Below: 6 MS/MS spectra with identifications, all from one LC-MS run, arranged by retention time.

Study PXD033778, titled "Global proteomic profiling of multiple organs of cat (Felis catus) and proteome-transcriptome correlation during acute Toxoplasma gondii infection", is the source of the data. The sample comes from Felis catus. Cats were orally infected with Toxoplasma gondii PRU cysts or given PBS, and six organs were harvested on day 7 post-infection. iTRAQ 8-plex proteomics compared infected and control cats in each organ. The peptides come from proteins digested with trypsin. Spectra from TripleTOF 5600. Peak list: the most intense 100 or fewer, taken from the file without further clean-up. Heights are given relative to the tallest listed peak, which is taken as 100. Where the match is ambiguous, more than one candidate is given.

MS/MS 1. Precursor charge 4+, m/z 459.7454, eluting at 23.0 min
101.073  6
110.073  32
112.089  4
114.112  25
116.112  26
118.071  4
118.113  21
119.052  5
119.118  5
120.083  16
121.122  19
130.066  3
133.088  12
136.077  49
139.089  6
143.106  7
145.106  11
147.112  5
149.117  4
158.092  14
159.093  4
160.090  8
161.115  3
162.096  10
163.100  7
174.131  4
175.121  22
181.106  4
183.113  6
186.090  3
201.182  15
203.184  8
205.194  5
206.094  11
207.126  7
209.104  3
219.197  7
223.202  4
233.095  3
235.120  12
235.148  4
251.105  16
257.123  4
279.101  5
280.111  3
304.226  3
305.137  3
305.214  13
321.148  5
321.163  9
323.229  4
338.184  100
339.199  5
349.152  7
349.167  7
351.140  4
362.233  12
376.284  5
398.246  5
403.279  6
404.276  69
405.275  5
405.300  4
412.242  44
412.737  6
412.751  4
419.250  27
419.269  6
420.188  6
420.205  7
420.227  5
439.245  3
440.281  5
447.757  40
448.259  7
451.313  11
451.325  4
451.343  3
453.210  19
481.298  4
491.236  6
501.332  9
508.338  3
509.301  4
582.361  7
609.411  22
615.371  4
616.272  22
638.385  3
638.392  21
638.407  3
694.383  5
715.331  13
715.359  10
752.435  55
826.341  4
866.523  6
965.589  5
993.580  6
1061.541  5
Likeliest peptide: (itraq8)-VPHNAAVQVYDYR (confidence 99%)
Annotated peaks: 175.12 y1, 338.18 y2, 453.21 y3, 616.27 y4, 715.33 y5, 404.28 b1, 501.33 b2, 638.39 b3, 752.44 b4, 412.24 b5++, 447.76 b6++, 993.58 b7, 158.09 y1-NH3, 349.17 y5-H2O++, 439.25 b6-NH3++, 376.28 a1, 965.59 a7, 235.12 int. PH, 257.12 int. NAA, 491.24 int. PHNAA, 110.07 immonium H, 136.08 immonium Y, 305.21 whole tag, 114.11 tag reporter, 116.11 tag reporter, 118.11 tag reporter, 119.12 tag reporter, 121.12 tag reporter, 159.09 y1-NH3 isotope, 405.28 b1 isotope, 448.26 b6++ isotope

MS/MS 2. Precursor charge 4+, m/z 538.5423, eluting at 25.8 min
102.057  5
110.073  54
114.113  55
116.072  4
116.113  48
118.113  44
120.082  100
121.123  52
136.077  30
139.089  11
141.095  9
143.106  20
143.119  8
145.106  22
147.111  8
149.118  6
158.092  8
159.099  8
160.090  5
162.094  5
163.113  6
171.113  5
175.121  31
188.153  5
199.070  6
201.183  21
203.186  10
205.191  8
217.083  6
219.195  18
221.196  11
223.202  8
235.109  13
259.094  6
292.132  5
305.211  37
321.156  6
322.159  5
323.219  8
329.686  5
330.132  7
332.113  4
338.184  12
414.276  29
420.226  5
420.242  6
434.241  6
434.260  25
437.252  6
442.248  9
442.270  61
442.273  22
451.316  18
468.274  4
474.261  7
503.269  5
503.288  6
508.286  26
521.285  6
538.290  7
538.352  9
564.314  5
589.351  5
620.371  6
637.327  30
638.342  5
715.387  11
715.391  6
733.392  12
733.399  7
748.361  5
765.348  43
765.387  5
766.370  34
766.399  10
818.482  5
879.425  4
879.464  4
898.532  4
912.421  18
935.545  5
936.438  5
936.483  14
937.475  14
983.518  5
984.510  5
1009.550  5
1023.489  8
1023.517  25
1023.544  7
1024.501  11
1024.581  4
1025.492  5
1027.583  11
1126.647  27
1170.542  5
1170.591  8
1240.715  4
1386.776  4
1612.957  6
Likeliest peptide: (itraq8)-ESEDFIVEQYK(itraq8)R (confidence 98%)
Annotated peaks: 175.12 y1, 898.53 y4, 1027.58 y5, 1126.65 y6, 620.37 y7++, 1386.78 y8, 434.26 b1, 521.29 b2, 765.35 b4, 912.42 b5, 158.09 y1-NH3, 1009.55 y5-H2O, 503.27 b2-H2O, 136.08 immonium Y, 305.21 whole tag, 114.11 tag reporter, 116.11 tag reporter, 118.11 tag reporter

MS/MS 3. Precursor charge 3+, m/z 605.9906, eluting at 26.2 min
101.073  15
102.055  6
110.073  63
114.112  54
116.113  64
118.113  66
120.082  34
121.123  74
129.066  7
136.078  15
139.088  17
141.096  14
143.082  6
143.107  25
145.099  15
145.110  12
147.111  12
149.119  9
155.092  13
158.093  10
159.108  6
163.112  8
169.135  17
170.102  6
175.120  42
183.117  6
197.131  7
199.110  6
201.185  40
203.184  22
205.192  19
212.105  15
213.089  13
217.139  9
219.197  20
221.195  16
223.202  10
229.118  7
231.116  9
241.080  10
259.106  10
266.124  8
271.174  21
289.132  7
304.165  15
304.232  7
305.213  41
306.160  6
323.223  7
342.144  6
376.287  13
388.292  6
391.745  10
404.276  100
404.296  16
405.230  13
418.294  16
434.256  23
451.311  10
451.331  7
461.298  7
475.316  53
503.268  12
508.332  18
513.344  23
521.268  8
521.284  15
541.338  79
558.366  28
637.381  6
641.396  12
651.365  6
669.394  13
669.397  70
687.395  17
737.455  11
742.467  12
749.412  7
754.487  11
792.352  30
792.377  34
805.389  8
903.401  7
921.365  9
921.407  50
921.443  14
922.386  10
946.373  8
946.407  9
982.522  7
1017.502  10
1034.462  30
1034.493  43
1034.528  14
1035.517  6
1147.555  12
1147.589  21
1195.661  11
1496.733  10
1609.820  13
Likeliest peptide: (itraq8)-VHQILEGSNEVMR (confidence 99%)
Annotated peaks: 175.12 y1, 306.16 y2, 405.23 y3, 792.38 y7, 921.41 y8, 1034.49 y9, 1147.59 y10, 404.28 b1, 541.34 b2, 271.17 b2++, 669.40 b3, 391.75 b4++, 158.09 y1-NH3, 289.13 y2-NH3, 903.40 y8-H2O, 376.29 a1, 513.34 a2, 641.40 a3, 259.11 int. GSN, 102.06 immonium E, 110.07 immonium H, 305.21 whole tag, 114.11 tag reporter, 116.11 tag reporter, 118.11 tag reporter, 121.12 tag reporter

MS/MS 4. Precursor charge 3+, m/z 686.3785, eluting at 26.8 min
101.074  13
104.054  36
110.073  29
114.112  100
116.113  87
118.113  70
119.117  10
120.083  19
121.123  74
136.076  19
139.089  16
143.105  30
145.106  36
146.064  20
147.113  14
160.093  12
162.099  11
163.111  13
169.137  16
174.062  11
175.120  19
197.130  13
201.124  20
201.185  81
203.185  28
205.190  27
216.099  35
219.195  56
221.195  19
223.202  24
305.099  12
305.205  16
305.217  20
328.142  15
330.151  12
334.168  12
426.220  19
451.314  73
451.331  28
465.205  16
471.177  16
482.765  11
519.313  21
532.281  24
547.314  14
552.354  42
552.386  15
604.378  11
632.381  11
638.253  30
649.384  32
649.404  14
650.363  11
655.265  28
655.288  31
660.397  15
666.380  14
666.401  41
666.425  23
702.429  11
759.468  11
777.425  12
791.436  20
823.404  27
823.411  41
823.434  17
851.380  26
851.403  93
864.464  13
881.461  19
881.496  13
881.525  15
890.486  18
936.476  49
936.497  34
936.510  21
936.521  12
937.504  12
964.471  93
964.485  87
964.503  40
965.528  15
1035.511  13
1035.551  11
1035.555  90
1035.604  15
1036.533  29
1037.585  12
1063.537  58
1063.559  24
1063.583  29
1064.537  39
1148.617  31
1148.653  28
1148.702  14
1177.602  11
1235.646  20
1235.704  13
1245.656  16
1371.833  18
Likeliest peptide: (ac)-MMGHRPVLVLSQNTK(itraq8) (confidence 99%)
Annotated peaks: 451.31 y1, 666.40 y3, 881.50 y5, 174.06 b1, 305.10 b2, 655.29 b5, 328.14 b5++, 851.40 b7, 964.49 b8, 1063.56 b9, 532.28 b9++, 649.38 y3-NH3, 777.43 y4-NH3, 864.46 y5-NH3, 638.25 b5-NH3, 1245.66 b11-H2O, 146.06 a1, 823.40 a7, 936.50 a8, 1035.56 a9, 104.05 immonium M, 110.07 immonium H, 114.11 tag reporter, 116.11 tag reporter, 118.11 tag reporter, 119.12 tag reporter, 121.12 tag reporter, 937.50 a8 isotope

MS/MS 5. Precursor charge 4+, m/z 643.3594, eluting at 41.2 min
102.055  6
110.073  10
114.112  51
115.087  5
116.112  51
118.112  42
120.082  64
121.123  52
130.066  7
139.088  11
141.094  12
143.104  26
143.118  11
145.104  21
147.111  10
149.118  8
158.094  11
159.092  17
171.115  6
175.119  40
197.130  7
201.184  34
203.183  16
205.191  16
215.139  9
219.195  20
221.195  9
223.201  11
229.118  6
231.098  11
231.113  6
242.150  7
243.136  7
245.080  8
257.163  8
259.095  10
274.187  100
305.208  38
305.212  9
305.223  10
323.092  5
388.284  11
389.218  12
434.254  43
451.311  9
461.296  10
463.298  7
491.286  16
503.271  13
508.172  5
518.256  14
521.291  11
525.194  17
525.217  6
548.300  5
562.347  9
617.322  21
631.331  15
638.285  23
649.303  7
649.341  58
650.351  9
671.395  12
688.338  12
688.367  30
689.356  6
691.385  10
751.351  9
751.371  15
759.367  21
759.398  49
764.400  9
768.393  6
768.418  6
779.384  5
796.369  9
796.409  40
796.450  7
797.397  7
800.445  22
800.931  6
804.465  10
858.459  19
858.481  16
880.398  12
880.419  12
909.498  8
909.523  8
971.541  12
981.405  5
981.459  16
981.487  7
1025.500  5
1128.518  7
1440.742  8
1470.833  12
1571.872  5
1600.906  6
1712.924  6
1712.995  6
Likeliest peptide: (itraq8)-ESQFLK(itraq8)EELVAAVEDVR (confidence 99%)
Annotated peaks: 175.12 y1, 274.19 y2, 389.22 y3, 518.26 y4, 617.32 y5, 688.37 y6, 759.40 y7, 858.46 y8, 971.54 y9, 434.25 b1, 521.29 b2, 649.34 b3, 796.41 b4, 909.50 b5, 671.40 b6++, 1470.83 b7, 800.45 b8++, 1713.00 b9, 158.09 y1-NH3, 257.16 y2-NH3, 503.27 b2-H2O, 631.33 b3-H2O, 779.38 b4-NH3, 768.42 a4, 229.12 int. VE, 242.15 int. VAA, 562.35 int. K(itraq8)E, 102.06 immonium E, 305.21 whole tag, 114.11 tag reporter, 116.11 tag reporter, 118.11 tag reporter, 121.12 tag reporter

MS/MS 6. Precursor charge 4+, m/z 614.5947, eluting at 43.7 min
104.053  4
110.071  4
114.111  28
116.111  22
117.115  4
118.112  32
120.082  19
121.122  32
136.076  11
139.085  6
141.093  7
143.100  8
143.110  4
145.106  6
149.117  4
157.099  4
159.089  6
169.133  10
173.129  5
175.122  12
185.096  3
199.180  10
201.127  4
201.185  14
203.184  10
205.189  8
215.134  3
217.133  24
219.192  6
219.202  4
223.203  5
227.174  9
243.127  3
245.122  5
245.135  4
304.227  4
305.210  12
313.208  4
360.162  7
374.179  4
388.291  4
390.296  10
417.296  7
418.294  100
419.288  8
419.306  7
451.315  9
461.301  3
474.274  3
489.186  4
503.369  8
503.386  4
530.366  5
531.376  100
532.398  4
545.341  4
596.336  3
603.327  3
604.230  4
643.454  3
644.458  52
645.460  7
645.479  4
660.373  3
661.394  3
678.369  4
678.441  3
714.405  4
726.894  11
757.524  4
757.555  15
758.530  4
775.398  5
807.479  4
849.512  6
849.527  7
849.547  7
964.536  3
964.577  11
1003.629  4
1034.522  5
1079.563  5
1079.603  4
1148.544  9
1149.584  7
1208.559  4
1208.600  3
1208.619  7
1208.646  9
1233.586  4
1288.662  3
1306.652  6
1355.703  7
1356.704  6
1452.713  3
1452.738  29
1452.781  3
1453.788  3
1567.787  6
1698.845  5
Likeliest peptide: (itraq8)-LIILMDPFEDDLK(itraq8)ER (confidence 99%)
Annotated peaks: 175.12 y1, 849.55 y4, 964.58 y5, 1079.60 y6, 1208.65 y7, 1355.70 y8, 678.37 y8++, 1452.78 y9, 726.89 y9++, 1567.79 y10, 1698.85 y11, 418.29 b1, 531.38 b2, 644.46 b3, 757.56 b4, 1003.63 b6, 474.27 y5-NH3++, 775.40 y10-H2O++, 390.30 a1, 503.39 a2, 199.18 int. II-CO, 227.17 int. II, 360.16 int. LMD, 604.23 int. PFEDD, 104.05 immonium M, 114.11 tag reporter, 116.11 tag reporter, 117.12 tag reporter, 118.11 tag reporter, 121.12 tag reporter, 645.46 b3 isotope, 1356.70 y8 isotope, 1453.79 y9 isotope